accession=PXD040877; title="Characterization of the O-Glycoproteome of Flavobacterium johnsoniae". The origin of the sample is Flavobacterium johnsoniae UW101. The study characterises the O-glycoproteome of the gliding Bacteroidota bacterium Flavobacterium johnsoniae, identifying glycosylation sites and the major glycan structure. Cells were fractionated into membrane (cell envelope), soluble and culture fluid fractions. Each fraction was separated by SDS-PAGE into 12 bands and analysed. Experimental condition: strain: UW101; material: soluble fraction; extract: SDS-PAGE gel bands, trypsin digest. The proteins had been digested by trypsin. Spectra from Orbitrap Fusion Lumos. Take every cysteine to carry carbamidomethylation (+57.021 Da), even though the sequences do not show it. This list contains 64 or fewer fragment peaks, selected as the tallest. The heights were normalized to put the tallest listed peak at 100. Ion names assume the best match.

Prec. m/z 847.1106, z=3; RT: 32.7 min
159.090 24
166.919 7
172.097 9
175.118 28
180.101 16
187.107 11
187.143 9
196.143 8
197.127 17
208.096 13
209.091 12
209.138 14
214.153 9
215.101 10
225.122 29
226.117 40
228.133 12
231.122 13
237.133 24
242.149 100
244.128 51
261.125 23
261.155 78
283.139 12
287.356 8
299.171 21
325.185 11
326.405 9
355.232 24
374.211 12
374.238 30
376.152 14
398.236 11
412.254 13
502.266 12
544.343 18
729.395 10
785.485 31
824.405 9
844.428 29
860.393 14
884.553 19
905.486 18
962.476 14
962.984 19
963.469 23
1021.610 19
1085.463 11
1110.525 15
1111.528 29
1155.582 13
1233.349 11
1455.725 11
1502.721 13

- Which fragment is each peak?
  209.138,int. HV-CO
214.153,a2
225.122,b2-NH3
228.133,int. IN
237.133,int. HV
242.149,b2
244.128,y2-NH3
261.125,int. IM(ox)
261.155,y2
299.171,int. LQG
355.232,b3
374.211,int. IM(ox)I
374.238,y3
376.152,int. M(ox)ID
398.236,int. VLQG
412.254,int. LQGL
502.266,b4
544.343,y5
785.485,y7
884.553,y8
905.486,y16 2+
1021.610,y9

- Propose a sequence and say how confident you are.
  1. IQIM(ox)IDKGMDNDKHVLQGLINK, probability 98%

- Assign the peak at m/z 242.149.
  m/z: 242.149 | Ion: b2 | Description: the first 2 residues (IQ), charge 1+